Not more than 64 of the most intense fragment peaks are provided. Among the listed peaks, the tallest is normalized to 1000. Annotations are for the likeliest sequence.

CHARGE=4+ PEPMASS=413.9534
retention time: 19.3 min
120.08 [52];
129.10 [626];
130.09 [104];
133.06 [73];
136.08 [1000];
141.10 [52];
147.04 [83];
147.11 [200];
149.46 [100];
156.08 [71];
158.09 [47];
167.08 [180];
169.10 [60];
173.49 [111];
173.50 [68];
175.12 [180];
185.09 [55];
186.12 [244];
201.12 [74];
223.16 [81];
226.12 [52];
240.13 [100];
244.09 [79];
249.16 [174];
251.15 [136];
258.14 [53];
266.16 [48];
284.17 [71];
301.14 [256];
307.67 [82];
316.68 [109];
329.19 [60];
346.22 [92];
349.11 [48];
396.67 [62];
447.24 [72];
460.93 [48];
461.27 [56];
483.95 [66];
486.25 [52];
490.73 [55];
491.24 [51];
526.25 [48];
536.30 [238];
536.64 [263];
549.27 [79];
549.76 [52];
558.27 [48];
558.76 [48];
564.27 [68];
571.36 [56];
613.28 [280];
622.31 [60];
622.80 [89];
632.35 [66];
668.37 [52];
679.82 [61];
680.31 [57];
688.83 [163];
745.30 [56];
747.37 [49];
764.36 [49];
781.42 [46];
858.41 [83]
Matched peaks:
m/z 129.10: y1-H2O
m/z 130.09: y1-NH3
m/z 136.08: Imm-Y
m/z 147.11: y1
m/z 249.16: a2
m/z 266.16: y2-H2O
m/z 284.17: y2
m/z 316.68: y5++
m/z 447.24: y3
m/z 558.27: y9-H2O++
m/z 558.76: y9-NH3++
m/z 622.31: y10-H2O++
m/z 622.80: y10-NH3++
m/z 632.35: y5
m/z 679.82: y11-H2O++
m/z 680.31: y11-NH3++
m/z 688.83: y11++
m/z 747.37: y6
m/z 858.41: y7-H2O
Possible identities:
- YLDQEKEDGKYHK, secure, 99%
Modified residues: none | Formula: C73H109N19O25 | Monoisotopic mass: 1651.7842 Da | Error: +0.2 ppm | Bonds covered: 6 of 12 | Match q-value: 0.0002 | Protein match: MIT domain-containing protein 1 (Mitd1, Q8VDV8) | Organism: Mus musculus | Neutral mass: 1651.784 Da

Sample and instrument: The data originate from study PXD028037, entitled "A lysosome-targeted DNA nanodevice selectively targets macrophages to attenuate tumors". The sample was obtained from Mus musculus. Digested with trypsin. These are HCD spectra acquired on Orbitrap Fusion Lumos.